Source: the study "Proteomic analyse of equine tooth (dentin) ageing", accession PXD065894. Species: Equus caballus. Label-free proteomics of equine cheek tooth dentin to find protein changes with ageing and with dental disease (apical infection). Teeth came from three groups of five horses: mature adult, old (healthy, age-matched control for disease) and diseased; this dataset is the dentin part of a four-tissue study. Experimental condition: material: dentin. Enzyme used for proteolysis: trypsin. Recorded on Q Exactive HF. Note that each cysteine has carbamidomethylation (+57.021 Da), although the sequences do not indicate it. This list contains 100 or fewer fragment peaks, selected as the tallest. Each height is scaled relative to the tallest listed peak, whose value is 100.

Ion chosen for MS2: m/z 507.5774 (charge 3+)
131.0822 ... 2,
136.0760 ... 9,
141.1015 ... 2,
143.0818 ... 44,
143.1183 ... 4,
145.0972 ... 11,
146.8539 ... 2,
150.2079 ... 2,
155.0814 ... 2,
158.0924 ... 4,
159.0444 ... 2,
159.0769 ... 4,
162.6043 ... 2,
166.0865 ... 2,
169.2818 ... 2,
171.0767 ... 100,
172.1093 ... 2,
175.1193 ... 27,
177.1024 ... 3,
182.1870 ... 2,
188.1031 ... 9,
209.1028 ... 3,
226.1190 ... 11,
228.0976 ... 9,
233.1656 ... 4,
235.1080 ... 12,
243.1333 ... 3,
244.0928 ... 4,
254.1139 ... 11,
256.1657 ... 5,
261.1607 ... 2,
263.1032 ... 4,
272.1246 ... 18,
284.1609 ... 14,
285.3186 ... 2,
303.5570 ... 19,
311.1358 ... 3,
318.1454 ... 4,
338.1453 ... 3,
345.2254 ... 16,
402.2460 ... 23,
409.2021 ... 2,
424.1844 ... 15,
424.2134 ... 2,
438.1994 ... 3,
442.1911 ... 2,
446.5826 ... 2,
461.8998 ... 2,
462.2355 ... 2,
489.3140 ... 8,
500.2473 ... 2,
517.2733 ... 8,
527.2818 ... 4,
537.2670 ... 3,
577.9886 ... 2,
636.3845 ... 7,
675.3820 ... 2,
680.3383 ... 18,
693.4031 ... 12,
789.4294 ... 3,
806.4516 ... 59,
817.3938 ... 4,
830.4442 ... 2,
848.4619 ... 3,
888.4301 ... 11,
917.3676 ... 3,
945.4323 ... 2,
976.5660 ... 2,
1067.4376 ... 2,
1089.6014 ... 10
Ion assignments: y1+ 175.12, y3+ 402.25, y4+ 517.27, y5+ 680.34, y6+ 817.39, y6++ 409.20, y7+ 888.43, b3+ 244.09, y1-NH3+ 158.09, y4-NH3+ 500.25, imm Y 136.08
Best candidate: AGDFLEAHYN[+0.9840]NLR
Assignment confidence: very high, 98%
Formula: C67H97N19O22; Precursor mass error: +3.2 ppm; Matched intensity: 19%; Protein match: Complement C3 (C3, A0A9L0RG95); Position in protein: 1245-1257; Measured neutral mass: 1519.710 Da; Stretches of unproven order: A1-D3, F4-E6, N11-L12